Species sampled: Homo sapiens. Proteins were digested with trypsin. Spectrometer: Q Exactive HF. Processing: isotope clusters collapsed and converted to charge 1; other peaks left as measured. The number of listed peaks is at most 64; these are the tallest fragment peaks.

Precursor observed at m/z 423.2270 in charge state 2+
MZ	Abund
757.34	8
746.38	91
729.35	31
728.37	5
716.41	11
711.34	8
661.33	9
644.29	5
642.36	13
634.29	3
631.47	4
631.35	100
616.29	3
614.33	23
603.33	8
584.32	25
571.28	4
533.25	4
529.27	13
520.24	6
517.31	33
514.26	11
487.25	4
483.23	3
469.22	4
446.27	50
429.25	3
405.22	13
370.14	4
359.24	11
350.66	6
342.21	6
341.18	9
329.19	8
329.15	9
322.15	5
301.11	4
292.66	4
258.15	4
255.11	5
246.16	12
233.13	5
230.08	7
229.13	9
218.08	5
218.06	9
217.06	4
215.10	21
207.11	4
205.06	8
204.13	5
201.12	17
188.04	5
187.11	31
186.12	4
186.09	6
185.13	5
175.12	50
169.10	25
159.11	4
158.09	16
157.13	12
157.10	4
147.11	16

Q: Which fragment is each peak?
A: y1 175.12, y2 246.16, y3 359.24, y4 446.27, y5 517.31, y6 631.35, y7 746.38, b2 215.10, b3 329.15, y1-NH3 158.09, y2-NH3 229.13, y3-NH3 342.21, y4-NH3 429.25, y6-NH3 614.33, y7-H2O 728.37, y7-NH3 729.35, a2 187.11, int LA-CO 157.13, int LA 185.13, int NA 186.09, int SL 201.12, int DN 230.08, int DNA 301.11

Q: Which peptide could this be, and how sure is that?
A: VDNASLAR [0.99]

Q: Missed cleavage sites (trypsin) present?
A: None present.

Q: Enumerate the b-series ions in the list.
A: b2 and b3.

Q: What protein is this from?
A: Vimentin (VIM, P08670), residues 210 to 217.

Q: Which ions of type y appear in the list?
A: y1, y2, y3, y4, y5, y6 and y7.